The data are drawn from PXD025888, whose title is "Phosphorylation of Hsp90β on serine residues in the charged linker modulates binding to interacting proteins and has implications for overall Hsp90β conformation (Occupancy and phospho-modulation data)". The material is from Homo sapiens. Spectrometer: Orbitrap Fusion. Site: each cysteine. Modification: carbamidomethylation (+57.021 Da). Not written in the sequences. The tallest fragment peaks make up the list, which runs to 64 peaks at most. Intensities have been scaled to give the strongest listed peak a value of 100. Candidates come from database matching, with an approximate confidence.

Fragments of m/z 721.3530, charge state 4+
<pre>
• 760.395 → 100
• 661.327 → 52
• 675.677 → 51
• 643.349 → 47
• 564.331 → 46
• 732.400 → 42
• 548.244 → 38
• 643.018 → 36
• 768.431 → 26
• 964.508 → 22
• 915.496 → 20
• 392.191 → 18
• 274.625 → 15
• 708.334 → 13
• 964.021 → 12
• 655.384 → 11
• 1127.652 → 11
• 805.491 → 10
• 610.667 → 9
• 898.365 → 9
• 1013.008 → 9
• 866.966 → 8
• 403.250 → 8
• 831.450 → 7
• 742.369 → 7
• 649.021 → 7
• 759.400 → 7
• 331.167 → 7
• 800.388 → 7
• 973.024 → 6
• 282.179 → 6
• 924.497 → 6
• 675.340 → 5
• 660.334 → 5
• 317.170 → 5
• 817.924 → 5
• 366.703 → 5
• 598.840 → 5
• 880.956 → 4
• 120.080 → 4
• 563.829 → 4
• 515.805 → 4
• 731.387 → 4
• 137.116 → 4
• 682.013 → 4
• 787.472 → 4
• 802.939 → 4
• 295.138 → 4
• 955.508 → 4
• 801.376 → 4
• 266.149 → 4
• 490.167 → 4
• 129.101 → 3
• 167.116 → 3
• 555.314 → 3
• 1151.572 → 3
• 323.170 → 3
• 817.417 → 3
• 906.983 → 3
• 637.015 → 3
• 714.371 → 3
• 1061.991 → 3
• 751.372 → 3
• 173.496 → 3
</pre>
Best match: no confident match